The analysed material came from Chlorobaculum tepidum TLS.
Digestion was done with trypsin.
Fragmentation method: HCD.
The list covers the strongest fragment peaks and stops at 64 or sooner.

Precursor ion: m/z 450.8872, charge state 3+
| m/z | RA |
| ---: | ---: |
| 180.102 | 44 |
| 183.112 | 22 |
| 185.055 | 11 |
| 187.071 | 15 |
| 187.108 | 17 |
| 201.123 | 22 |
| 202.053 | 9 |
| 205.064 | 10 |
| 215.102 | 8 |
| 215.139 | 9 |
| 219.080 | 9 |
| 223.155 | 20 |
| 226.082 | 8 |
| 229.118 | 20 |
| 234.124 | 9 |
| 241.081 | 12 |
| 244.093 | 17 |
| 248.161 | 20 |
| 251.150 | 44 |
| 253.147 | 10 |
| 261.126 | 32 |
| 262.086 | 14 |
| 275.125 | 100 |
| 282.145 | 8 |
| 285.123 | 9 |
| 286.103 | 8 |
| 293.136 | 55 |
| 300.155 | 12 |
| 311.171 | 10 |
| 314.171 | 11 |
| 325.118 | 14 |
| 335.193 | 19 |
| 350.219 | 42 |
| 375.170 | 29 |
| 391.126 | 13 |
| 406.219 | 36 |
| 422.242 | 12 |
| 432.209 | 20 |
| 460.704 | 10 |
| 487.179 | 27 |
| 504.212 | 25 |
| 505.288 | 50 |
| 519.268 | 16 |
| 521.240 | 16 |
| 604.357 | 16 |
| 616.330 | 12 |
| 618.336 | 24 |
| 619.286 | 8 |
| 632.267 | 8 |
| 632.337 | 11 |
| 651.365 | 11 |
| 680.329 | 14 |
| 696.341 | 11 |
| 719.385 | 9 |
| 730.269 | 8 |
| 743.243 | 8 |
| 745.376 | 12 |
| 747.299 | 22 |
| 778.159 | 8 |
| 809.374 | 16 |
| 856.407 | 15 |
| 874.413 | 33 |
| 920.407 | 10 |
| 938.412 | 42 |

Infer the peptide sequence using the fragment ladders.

The 3+ precursor at m/z 450.8872 corresponds to a neutral mass of 1349.640 Da.

y ions read from the C-terminal end; the starting point is water plus a proton (19.018):
y2 293.136: +274.118 = perhaps H + H
y3 406.219: +113.083 = L/I
y4 505.288: +99.069 = V
y5 604.357: +99.069 = V
y6 719.385: +115.028 = D
What remains between the final y ion and the whole peptide (MH+)? 631.26 = a gap, not read here

b ions in order from the N-terminus, measured from a proton (1.007):
b2 261.126: +260.119 = maybe L/I + M(+15.99), or P + Y; order not shown
b3 375.170: +114.044 = N
b4 504.212: +129.042 = E
b5 632.267: +128.055 = Q
b6 747.299: +115.032 = D

The steps fix {260.119}NEQDVVL{274.118}, where a mass stands for residues that they leave open. I and L are not distinguished.

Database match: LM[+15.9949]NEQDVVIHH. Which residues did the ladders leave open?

The gap of 260.119 is LM[+15.9949], calculated 260.119.
The gap of 274.118 is HH, calculated 274.118.
The peptide's calculated mass is 1349.640 Da.

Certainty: 99%
Explained peaks: {"253.147": "y4++", "261.126": "b2", "275.125": "y2-H2O", "293.136": "y2", "311.171": "b3-CH4SO", "314.171": "internal DVV", "350.219": "internal VIH", "375.170": "b3", "391.126": "internal M[+15.9949]NE", "406.219": "y3", "487.179": "internal NEQD", "504.212": "b4", "505.288": "y4", "604.357": "y5", "619.286": "y10++", "632.267": "b5", "719.385": "y6", "730.269": "b6-NH3", "747.299": "b6"}